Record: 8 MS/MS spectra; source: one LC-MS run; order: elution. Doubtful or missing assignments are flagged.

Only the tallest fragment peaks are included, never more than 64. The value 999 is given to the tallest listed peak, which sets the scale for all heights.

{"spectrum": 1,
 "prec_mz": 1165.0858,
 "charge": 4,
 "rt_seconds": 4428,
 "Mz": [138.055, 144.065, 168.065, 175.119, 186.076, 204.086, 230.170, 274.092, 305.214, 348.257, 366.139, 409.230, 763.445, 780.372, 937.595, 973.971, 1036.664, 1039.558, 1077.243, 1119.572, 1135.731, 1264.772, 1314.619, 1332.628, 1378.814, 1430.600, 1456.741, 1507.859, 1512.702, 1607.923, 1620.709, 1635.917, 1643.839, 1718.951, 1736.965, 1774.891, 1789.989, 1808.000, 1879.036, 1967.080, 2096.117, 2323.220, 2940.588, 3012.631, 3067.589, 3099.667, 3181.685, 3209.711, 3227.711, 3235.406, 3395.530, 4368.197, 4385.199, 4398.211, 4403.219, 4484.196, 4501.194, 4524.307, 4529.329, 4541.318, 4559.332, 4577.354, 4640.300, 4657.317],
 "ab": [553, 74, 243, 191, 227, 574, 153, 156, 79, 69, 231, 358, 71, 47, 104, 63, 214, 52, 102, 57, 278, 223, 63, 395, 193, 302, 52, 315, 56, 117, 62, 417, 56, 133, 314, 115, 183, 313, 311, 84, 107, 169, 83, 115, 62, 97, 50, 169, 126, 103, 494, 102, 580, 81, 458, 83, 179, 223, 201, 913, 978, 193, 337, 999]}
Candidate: [TMTpro]-AK[TMTpro]EVVENEQTAASELDEGK[TMTpro]ASQPGPTAESQSS[Phospho]PHR
ID confidence: moderate
Alternatives: [TMTpro]-AK[TMTpro]EVVENEQTAASELDEGK[TMTpro]ASQPGPTAESQS[Phospho]SPHR (very weak); [TMTpro]-AK[TMTpro]EVVENEQTAASELDEGK[TMTpro]ASQPGPTAES[Phospho]QSSPHR (very weak)
The fragments leave the site open.
Matched peaks (first sequence): 4657.32 parent; 4385.20 b34-H3PO4; 1635.92 b9; 1332.63 y13-H3PO4; 409.23 y3; 1507.86 b8; 1736.97 b10; 1808.00 b11; 1879.04 b12; 1430.60 y13; 1135.73 b5; 1264.77 b6; 1036.66 b4; 1378.81 b7; 175.12 y1; 1789.99 b11-H2O; 3209.71 b22-H2O; 2323.22 b16; 1718.95 b10-H2O; 3227.71 b22; 1607.92 a9; 3012.63 b20; 937.60 b3; 3099.67 b21; 305.21 cleaved tag; 348.26 a1; 780.37 y7-H3PO4

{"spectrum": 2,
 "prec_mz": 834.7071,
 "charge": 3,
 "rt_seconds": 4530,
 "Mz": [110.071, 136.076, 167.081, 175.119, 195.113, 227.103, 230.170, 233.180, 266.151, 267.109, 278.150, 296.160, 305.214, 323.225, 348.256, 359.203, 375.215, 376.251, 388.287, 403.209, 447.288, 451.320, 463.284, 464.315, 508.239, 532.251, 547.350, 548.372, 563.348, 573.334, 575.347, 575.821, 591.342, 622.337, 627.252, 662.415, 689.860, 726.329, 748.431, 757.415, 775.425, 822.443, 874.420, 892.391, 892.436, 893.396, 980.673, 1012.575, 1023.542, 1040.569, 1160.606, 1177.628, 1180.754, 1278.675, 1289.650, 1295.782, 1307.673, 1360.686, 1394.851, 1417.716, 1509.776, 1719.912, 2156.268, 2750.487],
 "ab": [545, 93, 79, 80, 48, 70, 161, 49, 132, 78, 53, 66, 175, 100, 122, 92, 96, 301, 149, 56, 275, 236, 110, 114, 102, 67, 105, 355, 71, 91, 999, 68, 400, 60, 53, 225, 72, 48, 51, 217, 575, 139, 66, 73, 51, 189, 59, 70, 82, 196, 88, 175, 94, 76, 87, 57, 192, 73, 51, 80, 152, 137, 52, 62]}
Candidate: [TMTpro]-SETS[Phospho]SNPSS[Phospho]PEIC[Carbamidomethyl]PNK[TMTpro]
ID confidence: very weak
Alternatives: [TMTpro]-SETSS[Phospho]NPSS[Phospho]PEIC[Carbamidomethyl]PNK[TMTpro] (very weak); [TMTpro]-SETS[Phospho]SNPS[Phospho]SPEIC[Carbamidomethyl]PNK[TMTpro] (very weak); [TMTpro]-SETSSNPS[Phospho]S[Phospho]PEIC[Carbamidomethyl]PNK[TMTpro] (very weak)
The fragments leave the site open.
Matched peaks (first sequence): 451.32 y1; 662.42 y3; 305.21 cleaved tag; 822.44 y4; 547.35 y2-H2O; 622.34 b3; 403.21 y4-NH3++; 892.44 b6-H3PO4

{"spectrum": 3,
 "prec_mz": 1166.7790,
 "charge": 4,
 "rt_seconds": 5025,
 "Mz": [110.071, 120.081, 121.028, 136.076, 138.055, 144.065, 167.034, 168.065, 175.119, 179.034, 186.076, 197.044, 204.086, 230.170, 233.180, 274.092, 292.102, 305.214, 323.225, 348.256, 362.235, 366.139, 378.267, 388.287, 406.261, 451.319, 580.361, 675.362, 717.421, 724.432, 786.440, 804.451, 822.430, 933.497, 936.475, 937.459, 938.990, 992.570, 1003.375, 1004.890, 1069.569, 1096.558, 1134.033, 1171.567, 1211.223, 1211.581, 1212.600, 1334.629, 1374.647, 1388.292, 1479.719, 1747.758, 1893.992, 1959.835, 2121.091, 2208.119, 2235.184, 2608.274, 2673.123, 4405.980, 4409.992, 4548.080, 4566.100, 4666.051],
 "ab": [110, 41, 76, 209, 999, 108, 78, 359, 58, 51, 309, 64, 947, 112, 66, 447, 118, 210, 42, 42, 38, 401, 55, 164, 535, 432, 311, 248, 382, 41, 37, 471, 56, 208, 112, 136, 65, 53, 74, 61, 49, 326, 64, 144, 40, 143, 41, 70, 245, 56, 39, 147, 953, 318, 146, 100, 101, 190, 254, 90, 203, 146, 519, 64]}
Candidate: [TMTpro]-TPGDFNYAYQK[TMTpro]PESTTES[Phospho]PDEEDYDYESHEK[TMTpro]
ID confidence: moderate
Alternatives: [TMTpro]-TPGDFNYAYQK[TMTpro]PES[Phospho]TTESPDEEDYDYESHEK[TMTpro] (very weak); [TMTpro]-TPGDFNYAYQK[TMTpro]PEST[Phospho]TESPDEEDYDYESHEK[TMTpro] (very weak); [TMTpro]-TPGDFNYAYQK[TMTpro]PESTT[Phospho]ESPDEEDYDYESHEK[TMTpro] (very weak)
The fragments leave the site open.
Matched peaks (first sequence): 1893.99 b11; 406.26 b1; 804.45 y4; 451.32 y1; 717.42 y3; 1096.56 y6; 1959.84 y13; 580.36 y2; 2673.12 y20-H3PO4; 675.36 b4; 1374.65 y8; 305.21 cleaved tag; 136.08 Y immonium; 933.50 y5; 1747.76 y11; 1211.58 y7; 936.48 b6; 110.07 H immonium; 938.99 b11-NH3++; 822.43 b5; 378.27 a1; 120.08 F immonium; 724.43 YQK[TMTpro] internal; 786.44 y4-H2O

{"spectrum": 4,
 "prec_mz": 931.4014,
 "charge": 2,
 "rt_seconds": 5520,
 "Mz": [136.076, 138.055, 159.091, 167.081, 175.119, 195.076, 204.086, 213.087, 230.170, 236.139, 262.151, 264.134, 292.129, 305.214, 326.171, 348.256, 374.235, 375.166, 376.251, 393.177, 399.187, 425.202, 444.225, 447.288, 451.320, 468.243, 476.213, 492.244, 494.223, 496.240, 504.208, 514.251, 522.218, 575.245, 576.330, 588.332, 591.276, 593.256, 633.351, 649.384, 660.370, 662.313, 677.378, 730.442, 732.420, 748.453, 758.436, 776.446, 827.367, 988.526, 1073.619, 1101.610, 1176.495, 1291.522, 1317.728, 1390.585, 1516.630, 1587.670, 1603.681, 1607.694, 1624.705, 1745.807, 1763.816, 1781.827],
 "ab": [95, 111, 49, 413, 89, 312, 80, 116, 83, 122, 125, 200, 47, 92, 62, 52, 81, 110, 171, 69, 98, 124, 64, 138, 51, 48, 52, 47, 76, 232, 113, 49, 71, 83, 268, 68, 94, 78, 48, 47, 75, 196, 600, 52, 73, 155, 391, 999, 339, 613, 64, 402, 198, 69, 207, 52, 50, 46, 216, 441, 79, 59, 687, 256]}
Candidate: [TMTpro]-S[Phospho]VDAYDSYWESR
ID confidence: strong
Molecular formula: C73[13C]7H114N17[15N]2O30P; Bond coverage: 6 of 11
Matched peaks: 827.37 y6; 1176.50 y9; 262.15 y2; 136.08 Y immonium; 305.21 cleaved tag; 175.12 y1; 1291.52 y10; 588.33 b3-H3PO4; 1390.59 y11; 159.09 W immonium

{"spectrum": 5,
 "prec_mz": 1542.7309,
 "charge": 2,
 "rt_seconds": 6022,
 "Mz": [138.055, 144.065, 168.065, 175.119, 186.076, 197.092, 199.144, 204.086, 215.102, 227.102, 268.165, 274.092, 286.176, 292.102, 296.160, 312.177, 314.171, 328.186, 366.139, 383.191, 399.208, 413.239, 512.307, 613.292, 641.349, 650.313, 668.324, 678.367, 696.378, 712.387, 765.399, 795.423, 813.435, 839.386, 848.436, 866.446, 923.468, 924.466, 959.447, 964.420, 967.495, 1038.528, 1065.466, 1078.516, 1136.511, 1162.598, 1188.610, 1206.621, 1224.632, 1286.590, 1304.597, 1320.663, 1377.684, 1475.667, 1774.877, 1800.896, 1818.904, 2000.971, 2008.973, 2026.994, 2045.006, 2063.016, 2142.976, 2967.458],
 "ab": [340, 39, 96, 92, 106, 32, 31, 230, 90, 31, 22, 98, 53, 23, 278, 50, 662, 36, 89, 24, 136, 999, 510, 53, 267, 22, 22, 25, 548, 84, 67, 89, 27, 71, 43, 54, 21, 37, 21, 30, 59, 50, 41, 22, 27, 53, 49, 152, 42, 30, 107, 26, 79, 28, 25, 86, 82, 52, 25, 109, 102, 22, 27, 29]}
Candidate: [Acetyl]-ATVVVEATEPEPSGSIGNPAATTS[Phospho]PSLSHR
ID confidence: very strong
Molecular formula: C127H207N36O51P; Bond coverage: 17 of 29
Matched peaks: 413.24 b4; 314.17 b3; 696.38 y6; 512.31 b5; 296.16 b3-H2O; 641.35 b6; 1206.62 y12-H3PO4; 399.21 y3; 1304.60 y12; 2045.01 y21-H3PO4; 175.12 y1; 215.10 b2; 795.42 b8-H2O; 712.39 b7; 1818.90 y19-H3PO4; 1377.68 y14-H3PO4; 765.40 y7-H3PO4; 967.50 y9-H3PO4; 866.45 y8-H3PO4; 286.18 a3; 312.18 y2; 1038.53 y10-H3PO4; 1065.47 y9; 924.47 b9-H2O; 328.19 VVE internal; 197.09 b2-H2O; 199.14 VV internal; 227.10 EP internal; 1286.59 y12-H2O; 964.42 y8; 1475.67 y14; 2142.98 y21; 813.44 b8; 1136.51 y10; 1320.66 y13-H3PO4; 678.37 y6-H2O

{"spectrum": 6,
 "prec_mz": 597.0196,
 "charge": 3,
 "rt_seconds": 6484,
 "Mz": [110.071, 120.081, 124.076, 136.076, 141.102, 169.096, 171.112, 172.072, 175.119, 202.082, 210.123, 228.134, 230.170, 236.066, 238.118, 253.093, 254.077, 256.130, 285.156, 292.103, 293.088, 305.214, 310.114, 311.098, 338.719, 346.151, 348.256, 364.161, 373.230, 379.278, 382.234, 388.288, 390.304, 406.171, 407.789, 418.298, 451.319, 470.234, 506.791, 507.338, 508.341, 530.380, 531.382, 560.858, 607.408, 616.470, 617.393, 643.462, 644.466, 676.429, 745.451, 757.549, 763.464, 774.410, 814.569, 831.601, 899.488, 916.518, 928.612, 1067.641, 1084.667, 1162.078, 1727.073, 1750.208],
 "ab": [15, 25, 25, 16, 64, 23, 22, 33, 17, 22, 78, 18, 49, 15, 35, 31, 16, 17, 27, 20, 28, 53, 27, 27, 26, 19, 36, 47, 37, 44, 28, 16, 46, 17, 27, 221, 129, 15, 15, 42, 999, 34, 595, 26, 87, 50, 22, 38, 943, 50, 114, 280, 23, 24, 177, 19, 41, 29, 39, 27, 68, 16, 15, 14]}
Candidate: [TMTpro]-LLIIGNSS[Phospho]VGK[TMTpro]
ID confidence: weak
Alternatives: [TMTpro]-ILIIGNSS[Phospho]VGK[TMTpro] (very weak); [TMTpro]-LLLIGNSS[Phospho]VGK[TMTpro] (very weak)
These differ only by I and L, which have the same mass.
Matched peaks (first sequence): 508.34 y2; 644.47 b3; 531.38 b2; 757.55 b4; 418.30 b1; 814.57 b5; 451.32 y1; 607.41 y3; 1084.67 b8-H3PO4; 305.21 cleaved tag; 616.47 a3; 676.43 y4-H3PO4; 390.30 a1; 928.61 b6; 172.07 GN internal; 382.23 y5-H3PO4++; 285.16 IGN internal; 338.72 y4-H3PO4++; 774.41 y4; 763.46 y5-H3PO4; 202.08 NS internal; 171.11 IG internal

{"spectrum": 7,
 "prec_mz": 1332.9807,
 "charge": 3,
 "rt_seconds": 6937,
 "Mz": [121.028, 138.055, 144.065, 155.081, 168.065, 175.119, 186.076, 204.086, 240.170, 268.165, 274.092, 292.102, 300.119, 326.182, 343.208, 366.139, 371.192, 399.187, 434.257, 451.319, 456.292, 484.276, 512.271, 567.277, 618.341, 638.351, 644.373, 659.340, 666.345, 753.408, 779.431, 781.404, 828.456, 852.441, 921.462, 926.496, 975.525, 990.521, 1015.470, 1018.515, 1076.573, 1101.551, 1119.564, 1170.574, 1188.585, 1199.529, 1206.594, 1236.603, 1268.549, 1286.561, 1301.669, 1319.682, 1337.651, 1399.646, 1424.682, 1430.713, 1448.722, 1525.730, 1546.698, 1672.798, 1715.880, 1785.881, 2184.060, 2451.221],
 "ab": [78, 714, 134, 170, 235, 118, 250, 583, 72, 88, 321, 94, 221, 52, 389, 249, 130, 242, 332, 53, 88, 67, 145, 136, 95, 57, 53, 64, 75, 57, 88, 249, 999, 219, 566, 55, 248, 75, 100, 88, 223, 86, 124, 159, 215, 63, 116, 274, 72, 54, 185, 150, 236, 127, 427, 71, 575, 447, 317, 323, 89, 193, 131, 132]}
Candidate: [TMTpro]-EPSYAS[Phospho]PTSLEPGLPSDVLFTSTC[Carbamidomethyl]TFPSSTLPAR
ID confidence: very strong
Molecular formula: C168[13C]7H272N39[15N]2O61PS; Bond coverage: 19 of 33
Matched peaks: 828.46 y8; 1448.72 b11-H3PO4; 921.46 b6-H3PO4; 1525.73 y14; 1424.68 y13; 343.21 y3; 434.26 b1; 1672.80 y15; 1546.70 b11; 1236.60 y11; 781.40 b4; 975.53 y9; 399.19 PSDV internal; 1337.65 y12; 1076.57 y10; 300.12 PSD internal; 852.44 b5; 1785.88 y16; 155.08 PG internal; 1319.68 b10-H3PO4; 512.27 PSDVL internal; 567.28 PGLPSD internal; 2451.22 y23; 2184.06 y20; 1399.65 b10-H2O; 1119.56 b8-H3PO4; 175.12 y1; 1206.59 b9-H3PO4; 618.34 b3; 1715.88 b14-H3PO4; 456.29 y4; 1018.52 b7-H3PO4; 268.17 PGL internal; 659.34 PSDVLF internal; 1199.53 b8-H2O; 753.41 a4; 1286.56 b9-H2O; 644.37 y6; 326.18 y3-NH3

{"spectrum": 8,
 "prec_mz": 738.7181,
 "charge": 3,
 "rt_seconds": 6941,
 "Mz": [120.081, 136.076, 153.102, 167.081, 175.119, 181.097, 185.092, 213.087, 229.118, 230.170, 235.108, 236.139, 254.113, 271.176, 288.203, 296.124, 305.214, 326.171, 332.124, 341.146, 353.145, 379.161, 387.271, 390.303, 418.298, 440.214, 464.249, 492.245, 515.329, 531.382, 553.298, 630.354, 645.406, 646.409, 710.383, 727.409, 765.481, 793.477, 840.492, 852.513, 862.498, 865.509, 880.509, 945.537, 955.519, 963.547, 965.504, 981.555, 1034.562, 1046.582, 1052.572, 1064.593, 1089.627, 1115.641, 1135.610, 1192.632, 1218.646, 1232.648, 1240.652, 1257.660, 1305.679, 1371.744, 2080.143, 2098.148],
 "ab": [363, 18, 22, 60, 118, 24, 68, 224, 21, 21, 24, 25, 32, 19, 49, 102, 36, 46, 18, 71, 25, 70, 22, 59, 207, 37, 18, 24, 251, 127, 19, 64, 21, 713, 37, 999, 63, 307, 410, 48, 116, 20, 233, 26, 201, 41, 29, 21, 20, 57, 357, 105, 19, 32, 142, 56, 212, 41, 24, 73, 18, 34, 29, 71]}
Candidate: [TMTpro]-ILDFSTT[Phospho]PDLPDQVLR
ID confidence: very strong
Molecular formula: C90[13C]7H158N21[15N]2O33P; Bond coverage: 15 of 15
Matched peaks: 727.41 y6; 646.41 b3; 840.49 y7; 120.08 F immonium; 1052.57 y9; 793.48 b4; 515.33 y4; 880.51 b5; 213.09 PD internal; 418.30 b1; 955.52 y8; 1135.61 y10-H3PO4; 531.38 b2; 175.12 y1; 862.50 b5-H2O; 1064.59 b7-H3PO4; 341.15 PDQ internal; 185.09 PD-CO internal; 630.35 y5; 765.48 a4; 390.30 a1; 288.20 y2; 852.51 a5; 326.17 PDL internal; 963.55 b6-H2O; 710.38 y6-NH3; 440.21 PDQV internal; 305.21 cleaved tag; 235.11 FS internal; 387.27 y3; 981.56 b6; 229.12 LD internal; 1034.56 y9-H2O; 553.30 PDQVL internal; 271.18 y2-NH3

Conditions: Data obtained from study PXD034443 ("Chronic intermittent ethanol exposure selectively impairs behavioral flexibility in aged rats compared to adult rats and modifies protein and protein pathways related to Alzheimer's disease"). Derived from Rattus norvegicus. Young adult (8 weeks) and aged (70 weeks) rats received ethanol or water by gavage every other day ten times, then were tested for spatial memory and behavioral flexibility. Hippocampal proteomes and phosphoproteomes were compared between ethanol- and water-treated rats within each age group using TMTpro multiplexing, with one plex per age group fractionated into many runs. Sample details: material: hippocampus; time: aged (70 weeks old at start); extract: phosphopeptide enrichment; tmt mix: ethanol gavage and water gavage rats; fraction: 4. Proteins were cut into peptides with trypsin. Instrument = Q Exactive HF.